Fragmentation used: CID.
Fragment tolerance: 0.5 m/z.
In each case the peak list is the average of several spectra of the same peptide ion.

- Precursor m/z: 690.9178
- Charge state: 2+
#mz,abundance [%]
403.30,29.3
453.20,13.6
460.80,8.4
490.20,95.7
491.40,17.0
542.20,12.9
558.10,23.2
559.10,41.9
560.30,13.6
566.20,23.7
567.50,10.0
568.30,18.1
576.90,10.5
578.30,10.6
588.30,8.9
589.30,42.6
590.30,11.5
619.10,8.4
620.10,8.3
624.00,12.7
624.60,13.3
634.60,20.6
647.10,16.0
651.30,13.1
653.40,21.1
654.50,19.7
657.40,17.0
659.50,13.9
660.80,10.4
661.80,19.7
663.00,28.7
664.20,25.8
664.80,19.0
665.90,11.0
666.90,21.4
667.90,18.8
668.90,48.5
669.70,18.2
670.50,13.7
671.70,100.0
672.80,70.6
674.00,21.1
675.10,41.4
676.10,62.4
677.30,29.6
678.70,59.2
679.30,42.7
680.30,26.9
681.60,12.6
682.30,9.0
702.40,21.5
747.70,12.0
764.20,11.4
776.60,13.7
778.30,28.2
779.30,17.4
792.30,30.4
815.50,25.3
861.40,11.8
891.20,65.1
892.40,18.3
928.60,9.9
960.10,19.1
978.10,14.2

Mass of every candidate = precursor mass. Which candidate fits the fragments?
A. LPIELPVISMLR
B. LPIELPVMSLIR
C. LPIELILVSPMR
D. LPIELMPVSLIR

The answer is LPIELILVSPMR, option C. How many b and y ions match? 7 for A, 7 for B, 12 for C and 5 for D.

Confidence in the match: 0.99
Interpreted peaks:
490.20	y4
679.30	b6
589.30	y5
792.30	b7
403.30	y3
815.50	y7
566.20	b5
702.40	y6
491.40	y4+i
453.20	b4
590.30	y5+i
928.60	y8